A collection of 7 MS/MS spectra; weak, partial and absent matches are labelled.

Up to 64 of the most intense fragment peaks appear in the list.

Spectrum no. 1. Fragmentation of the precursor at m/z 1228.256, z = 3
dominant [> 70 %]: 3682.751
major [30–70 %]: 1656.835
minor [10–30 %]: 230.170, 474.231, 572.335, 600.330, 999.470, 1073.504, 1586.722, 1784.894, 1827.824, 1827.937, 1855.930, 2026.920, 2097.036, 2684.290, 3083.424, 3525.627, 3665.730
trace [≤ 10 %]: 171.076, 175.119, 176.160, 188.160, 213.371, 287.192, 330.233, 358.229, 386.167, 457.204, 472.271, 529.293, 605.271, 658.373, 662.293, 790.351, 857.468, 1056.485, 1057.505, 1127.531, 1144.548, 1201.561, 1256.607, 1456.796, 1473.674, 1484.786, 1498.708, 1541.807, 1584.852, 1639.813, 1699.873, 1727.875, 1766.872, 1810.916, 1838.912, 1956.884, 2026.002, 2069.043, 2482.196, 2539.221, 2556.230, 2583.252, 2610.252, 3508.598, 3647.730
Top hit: [TMT6plex]-GANGAP[Oxidation]GNDGAK[TMT6plex]GDAGAP[Oxidation]GAP[Oxidation]GSQGAP[Oxidation]GLQGMP[Oxidation]GER
Conf.: 0.70
Assignments: y1 +R at 175.12, y4 +P[Oxidation]GE at 474.23, y5 +M at 605.27, y6 +G at 662.29, y7 +Q at 790.35, y10 +P[Oxidation]GL at 1073.50, y11 +A at 1144.55, y12 +G at 1201.56, y15 +GSQ at 1473.67, y16 +P[Oxidation] at 1586.72, y19 +P[Oxidation]GA at 1827.82, y22 +AGA at 2026.92, y25 +K[TMT6plex]GD at 2556.23, y27 +GA at 2684.29, y31 at 3083.42, b1 +[TMT6plex]-G at 287.19, b2 +A at 358.23, b3 +N at 472.27, b4 +G at 529.29, b5 +A at 600.33, b9 at 999.47, b10 +G at 1056.49, b11 +A at 1127.53, b12 +K[TMT6plex] at 1484.79, b13 +G at 1541.81, b14 +D at 1656.84, b15 +A at 1727.88, b16 +G at 1784.89, b17 +A at 1855.93, b19 +P[Oxidation]G at 2026.00, b20 +A at 2097.04, b24 at 2482.20, b25 +G at 2539.22, b26 +A at 2610.25, y4-17 at 457.20, b14-17 at 1639.81, b16-18 at 1766.87, b17-17 at 1838.91, a2 at 330.23, a5 at 572.34, a12 at 1456.80, a15 at 1699.87, a17 at 1827.94, a20 at 2069.04, p at 3682.75, internal-P[Oxidation]G at 171.08, internal-P[Oxidation]GSQ at 386.17, whole tag at 230.17

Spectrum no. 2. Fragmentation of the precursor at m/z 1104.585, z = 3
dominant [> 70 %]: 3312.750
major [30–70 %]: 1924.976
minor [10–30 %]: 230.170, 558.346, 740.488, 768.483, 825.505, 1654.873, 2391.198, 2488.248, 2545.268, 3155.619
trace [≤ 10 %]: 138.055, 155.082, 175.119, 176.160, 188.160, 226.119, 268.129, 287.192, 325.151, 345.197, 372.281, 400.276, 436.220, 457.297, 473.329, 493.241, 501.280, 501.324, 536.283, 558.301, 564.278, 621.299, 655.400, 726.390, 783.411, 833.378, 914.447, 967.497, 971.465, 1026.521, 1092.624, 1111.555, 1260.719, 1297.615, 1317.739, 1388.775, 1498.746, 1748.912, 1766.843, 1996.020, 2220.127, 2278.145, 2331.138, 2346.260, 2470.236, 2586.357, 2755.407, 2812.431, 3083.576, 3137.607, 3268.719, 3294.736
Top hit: [TMT6plex]-GLTGPIGPP[Oxidation]GPAGAPGDK[TMT6plex]GESGPSGPAGPTGAR
Conf.: 0.70
Assignments: y1 +R at 175.12, y5 at 501.28, y6 +G at 558.30, y8 +PA at 726.39, y9 +G at 783.41, y11 +PS at 967.50, y13 +SG at 1111.56, y15 +GE at 1297.62, y16 +K[TMT6plex] at 1654.87, y21(2+) at 1026.52, y23 +PA at 2220.13, b1 +[TMT6plex]-G at 287.19, b2 +L at 400.28, b3 +T at 501.32, b4 +G at 558.35, b5 +P at 655.40, b6 +I at 768.48, b7 +G at 825.51, b10 +PP[Oxidation]G at 1092.62, b12 +PA at 1260.72, b13 +G at 1317.74, b14 +A at 1388.78, b25 at 2586.36, b32 at 3137.61, y26-17 at 2470.24, a2 at 372.28, a3 at 473.33, a6 at 740.49, internal-GPA at 226.12, internal-GPP[Oxidation] at 268.13, internal-GPP[Oxidation]G at 325.15, internal-PP[Oxidation]GPA at 436.22, internal-PP[Oxidation]GPAG at 493.24, whole tag at 230.17

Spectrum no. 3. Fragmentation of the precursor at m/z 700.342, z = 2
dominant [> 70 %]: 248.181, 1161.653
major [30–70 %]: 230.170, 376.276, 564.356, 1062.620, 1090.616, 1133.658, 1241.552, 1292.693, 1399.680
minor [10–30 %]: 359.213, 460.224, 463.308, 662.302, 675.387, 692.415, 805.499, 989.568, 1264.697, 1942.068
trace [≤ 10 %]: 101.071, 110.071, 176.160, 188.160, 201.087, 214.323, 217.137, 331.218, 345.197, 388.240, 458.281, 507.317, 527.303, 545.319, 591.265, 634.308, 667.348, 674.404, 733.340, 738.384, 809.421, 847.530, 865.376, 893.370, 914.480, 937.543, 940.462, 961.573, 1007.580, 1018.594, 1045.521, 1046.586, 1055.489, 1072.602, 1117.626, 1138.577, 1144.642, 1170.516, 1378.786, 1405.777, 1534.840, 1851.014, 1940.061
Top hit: [TMT6plex]-DDMAAC[Carbamidomethyl]MK[TMT6plex]
Conf.: 0.90
Modifications: a TMT 6/10/11-plex tag on the N-terminus, carbamidomethylation on C6 and a TMT 6/10/11-plex tag on K8
Elemental formula: C51[13C]8H100N12[15N]2O18S3
Share of listed intensity explained: 28%
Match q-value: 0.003
Assignments: y1 +K[TMT6plex] at 376.28, y2 +M at 507.32, y3 +C[Carbamidomethyl] at 667.35, y4 +A at 738.38, y5 +A at 809.42, y6 +M at 940.46, y7 +D at 1055.49, b1 +[TMT6plex]-D at 345.20, b2 +D at 460.22, b3 +M at 591.27, b4 +A at 662.30, b5 +A at 733.34, b6 +C[Carbamidomethyl] at 893.37, a4 at 634.31, a6 at 865.38, p at 1399.68, whole tag at 230.17

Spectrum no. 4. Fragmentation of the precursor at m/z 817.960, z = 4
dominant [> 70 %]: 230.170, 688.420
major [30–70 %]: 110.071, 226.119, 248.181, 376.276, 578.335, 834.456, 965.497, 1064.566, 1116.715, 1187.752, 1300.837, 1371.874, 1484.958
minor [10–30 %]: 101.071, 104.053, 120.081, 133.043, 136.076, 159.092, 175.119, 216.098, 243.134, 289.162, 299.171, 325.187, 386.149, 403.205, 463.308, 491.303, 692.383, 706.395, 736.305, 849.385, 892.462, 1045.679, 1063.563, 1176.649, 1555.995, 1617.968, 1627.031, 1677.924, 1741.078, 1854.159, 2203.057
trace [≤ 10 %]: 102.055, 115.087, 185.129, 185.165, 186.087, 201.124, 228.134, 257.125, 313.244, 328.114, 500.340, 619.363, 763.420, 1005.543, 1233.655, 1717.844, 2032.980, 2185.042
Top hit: MSASQLEALC[Carbamidomethyl]PQVINAALALAAK[TMT6plex]PQSK[TMT6plex]
Conf.: 0.99
Modifications: carbamidomethylation on C10, a TMT 6/10/11-plex tag on K23 and a TMT 6/10/11-plex tag on K27
Elemental formula: C137[13C]8H248N36[15N]2O42S2
Share of listed intensity explained: 45%
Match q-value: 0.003
Assignments: y1 +K[TMT6plex] at 376.28, y2 +S at 463.31, y4 +PQ at 688.42, y5 +K[TMT6plex] at 1045.68, y6 +A at 1116.72, y7 +A at 1187.75, y8 +L at 1300.84, y9 +A at 1371.87, y10 +L at 1484.96, y11 +A at 1556.00, y12 +A at 1627.03, y13 +N at 1741.08, y14 +I at 1854.16, internal-NAA at 257.13, internal-INA at 299.17, internal-PQV at 325.19, internal-C[Carbamidomethyl]PQ at 386.15, internal-AAK[TMT6plex] at 500.34, immonium Q at 101.07, immonium E at 102.06, immonium M at 104.05, immonium C(cam) at 133.04, whole tag at 230.17

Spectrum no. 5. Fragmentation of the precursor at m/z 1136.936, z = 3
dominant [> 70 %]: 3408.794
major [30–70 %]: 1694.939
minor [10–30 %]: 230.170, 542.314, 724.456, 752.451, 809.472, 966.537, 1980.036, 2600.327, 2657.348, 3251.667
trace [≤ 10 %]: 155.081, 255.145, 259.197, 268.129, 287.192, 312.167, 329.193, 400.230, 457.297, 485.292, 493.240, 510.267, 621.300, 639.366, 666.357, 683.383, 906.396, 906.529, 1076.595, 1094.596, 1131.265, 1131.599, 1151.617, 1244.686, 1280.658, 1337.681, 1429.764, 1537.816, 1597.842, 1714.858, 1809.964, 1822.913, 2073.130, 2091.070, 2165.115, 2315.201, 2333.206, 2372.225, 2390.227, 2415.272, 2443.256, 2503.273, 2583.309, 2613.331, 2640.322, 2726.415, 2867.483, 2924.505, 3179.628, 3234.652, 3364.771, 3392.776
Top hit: [TMT6plex]-GPTGPIGPP[Oxidation]GPAGQP[Oxidation]GDK[TMT6plex]GEGGAP[Oxidation]GLP[Oxidation]GIAGPR
Conf.: 0.75
Assignments: y3 +GPR at 329.19, y4 +A at 400.23, y7 +P[Oxidation]GI at 683.38, y10 +P[Oxidation]GL at 966.54, y12 +GA at 1094.60, y13 +G at 1151.62, y14 +E at 1280.66, y15 +G at 1337.68, y16 +K[TMT6plex] at 1694.94, y17 +D at 1809.96, y19 +P[Oxidation]G at 1980.04, y21 +GQ at 2165.12, y23 +PA at 2333.21, y24 +G at 2390.23, y25 +P[Oxidation] at 2503.27, y26 +P at 2600.33, y27 +G at 2657.35, y29 +PI at 2867.48, y30 +G at 2924.51, b1 +[TMT6plex]-G at 287.19, b3 +PT at 485.29, b4 +G at 542.31, b5 +P at 639.37, b6 +I at 752.45, b7 +G at 809.47, b8 +P at 906.53, b10 +P[Oxidation]G at 1076.60, b12 +PA at 1244.69, b14 +GQ at 1429.76, b17 +P[Oxidation]GD at 1714.86, b21 at 2315.20, b22 +G at 2372.23, b23 +A at 2443.26, b25 +P[Oxidation]G at 2613.33, b26 +L at 2726.42, y2-17 at 255.15, y3-17 at 312.17, y7-17 at 666.36, y20-17 at 2091.07, y26-17 at 2583.31, y27-17 at 2640.32, a1 at 259.20, a3 at 457.30, a6 at 724.46, a23 at 2415.27, p-17(3+) at 1131.27, p at 3408.79, internal-GP at 155.08, internal-GPP[Oxidation] at 268.13, internal-PP[Oxidation]GPAG at 493.24, whole tag at 230.17, p-17(3+)+i at 1131.60

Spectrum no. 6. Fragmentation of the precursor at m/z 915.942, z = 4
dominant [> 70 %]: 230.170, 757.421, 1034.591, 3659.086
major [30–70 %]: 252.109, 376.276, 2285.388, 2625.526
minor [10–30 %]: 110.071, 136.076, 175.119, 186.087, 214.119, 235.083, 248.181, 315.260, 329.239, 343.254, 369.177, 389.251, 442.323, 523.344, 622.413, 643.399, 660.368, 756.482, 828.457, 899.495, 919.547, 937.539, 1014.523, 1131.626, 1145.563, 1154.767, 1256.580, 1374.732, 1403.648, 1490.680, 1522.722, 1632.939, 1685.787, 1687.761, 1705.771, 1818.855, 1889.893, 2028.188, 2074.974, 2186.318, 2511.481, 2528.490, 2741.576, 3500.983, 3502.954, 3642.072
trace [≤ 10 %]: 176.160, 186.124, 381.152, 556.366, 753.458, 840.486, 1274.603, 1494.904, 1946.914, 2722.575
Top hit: NHEEEMK[TMT6plex]EFSSQLAGQVNVEMDAAPGVDLTR
Conf.: 0.99
Modifications: a TMT 6/10/11-plex tag on K7
Elemental formula: C151[13C]4H247N42[15N]O55S2
Share of listed intensity explained: 41%
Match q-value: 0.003
Assignments: y1 +R at 175.12, y3 +LT at 389.25, y6 +GVD at 660.37, y7 +P at 757.42, y8 +A at 828.46, y9 +A at 899.50, y10 +D at 1014.52, y11 +M at 1145.56, y12 +E at 1274.60, b2 +NH at 252.11, b3 +E at 381.15, b8 at 1256.58, b9 +F at 1403.65, b10 +S at 1490.68, b12 +SQ at 1705.77, b13 +L at 1818.86, b14 +A at 1889.89, b15 +G at 1946.91, b16 +Q at 2074.97, y3-18(2+) at 186.12, b2-17 at 235.08, b12-18 at 1687.76, internal-PGVD at 369.18, immonium H at 110.07, whole tag at 230.17

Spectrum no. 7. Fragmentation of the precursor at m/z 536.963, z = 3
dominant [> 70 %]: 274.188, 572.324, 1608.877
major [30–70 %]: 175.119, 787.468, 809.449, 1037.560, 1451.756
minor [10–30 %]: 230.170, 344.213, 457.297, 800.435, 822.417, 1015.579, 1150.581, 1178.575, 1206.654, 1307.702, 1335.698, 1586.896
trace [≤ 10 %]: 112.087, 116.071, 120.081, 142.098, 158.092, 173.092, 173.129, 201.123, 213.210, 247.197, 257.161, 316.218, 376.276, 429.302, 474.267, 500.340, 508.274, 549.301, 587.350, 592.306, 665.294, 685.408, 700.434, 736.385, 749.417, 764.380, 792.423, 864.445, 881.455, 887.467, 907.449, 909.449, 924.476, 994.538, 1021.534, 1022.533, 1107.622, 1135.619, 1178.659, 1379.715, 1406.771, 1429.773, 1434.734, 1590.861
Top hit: [TMT6plex]-NLDLDSIIAEVR and a sodium ion in place of a proton (+21.982 Da), position not fixed by the fragments
Conf.: 0.90
Assignments: y1 +R at 175.12, y2 +V at 274.19, y4 +AE at 474.27, y5 +I at 587.35, y6 +I at 700.43, y7 +S at 787.47, y8 +D[Cation:Na] at 924.48, y9 +L at 1037.56, b1 +[TMT6plex]-N at 344.21, b2 +L at 457.30, b3 +D at 572.32, b4 +L at 685.41, b5 +D[Cation:Na] at 822.42, b6 +S at 909.45, b7 +I at 1022.53, b8 +I at 1135.62, b9 +A at 1206.65, b10 +E at 1335.70, y1-17 at 158.09, y2-17 at 257.16, y8-17 at 907.45, a1 at 316.22, a2 at 429.30, a6 at 881.46, a7 at 994.54, a8 at 1107.62, a9 at 1178.66, a10 at 1307.70, p at 1608.88, internal-SI-28 at 173.13, internal-SI at 201.12, immonium R-17 at 112.09, whole tag at 230.17

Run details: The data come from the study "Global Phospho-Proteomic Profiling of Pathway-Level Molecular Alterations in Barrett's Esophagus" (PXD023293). Sample species: Homo sapiens. Digestion was done with trypsin. The instrument in this experiment was Q Exactive HF-X. Multiply charged fragments may be listed at their singly charged m/z, since the data were charge-deconvoluted.